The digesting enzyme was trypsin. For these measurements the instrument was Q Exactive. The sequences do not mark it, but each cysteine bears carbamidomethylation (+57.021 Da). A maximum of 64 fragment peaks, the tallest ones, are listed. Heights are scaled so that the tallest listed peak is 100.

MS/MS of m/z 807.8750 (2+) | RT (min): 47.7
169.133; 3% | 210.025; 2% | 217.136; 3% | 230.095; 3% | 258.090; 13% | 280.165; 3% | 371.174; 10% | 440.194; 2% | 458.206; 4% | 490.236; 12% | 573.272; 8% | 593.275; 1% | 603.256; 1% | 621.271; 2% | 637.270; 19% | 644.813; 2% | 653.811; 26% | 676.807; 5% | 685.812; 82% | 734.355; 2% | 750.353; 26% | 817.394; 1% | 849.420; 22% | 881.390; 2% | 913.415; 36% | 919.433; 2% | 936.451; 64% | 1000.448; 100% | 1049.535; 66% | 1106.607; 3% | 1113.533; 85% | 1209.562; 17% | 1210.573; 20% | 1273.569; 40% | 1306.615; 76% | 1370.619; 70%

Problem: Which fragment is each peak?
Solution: y9 = 1000.45 | y10 = 1113.53 | y12^2+ = 685.81 | y12-CH4SO = 1306.62 | y12 = 1370.62 | y10-CH4SO = 1049.54 | y9-CH4SO = 936.45 | y11 = 1273.57 | y8 = 913.42 | y7 = 750.35 | y12-CH4SO^2+ = 653.81 | y8-CH4SO = 849.42 | y11-CH4SO M+1 = 1210.57 | y6 = 637.27 | y11-CH4SO = 1209.56 | int(PC) = 258.09 | y5 = 490.24 | int(PCL) = 371.17 | y6-CH4SO = 573.27 | y12-H2O^2+ = 676.81 | int(PCLS) = 458.21 | a2 = 217.14 | int(PC-CO) = 230.10 | int(PCLSYL) = 734.36 | int(PCLSY) = 621.27

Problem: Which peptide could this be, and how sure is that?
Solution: {"LMPCLSYLM(ox)GGSNR": "99%"}

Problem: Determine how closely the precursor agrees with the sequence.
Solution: Error in ppm: -0.6 (calculated m/z 807.8755).